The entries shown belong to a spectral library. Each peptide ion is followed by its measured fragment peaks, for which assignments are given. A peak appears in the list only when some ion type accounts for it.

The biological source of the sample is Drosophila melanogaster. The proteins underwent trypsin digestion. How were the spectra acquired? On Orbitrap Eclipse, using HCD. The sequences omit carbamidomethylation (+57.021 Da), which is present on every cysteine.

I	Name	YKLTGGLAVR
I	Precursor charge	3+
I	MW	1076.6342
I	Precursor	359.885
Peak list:
(136.076 31) "Imm-Y"
(158.092 11) "y1-17"
(175.119 55) "y1"
(242.150 4) "internal GLA"
(257.161 8) "y2-17"
(274.188 35) "y2"
(275.139 3) "b2-17"
(292.166 4) "b2"
(299.172 3) "internal GGLA"
(328.198 6) "y3-17"
(329.182 5) "internal LTGG"
(345.224 100) "y3"
(458.308 10) "y4"
(515.330 7) "y5"
(602.329 3) "b6-18"
(620.339 9) "b6"
(673.398 8) "y7"
(786.482 3) "y8"
How sure: confident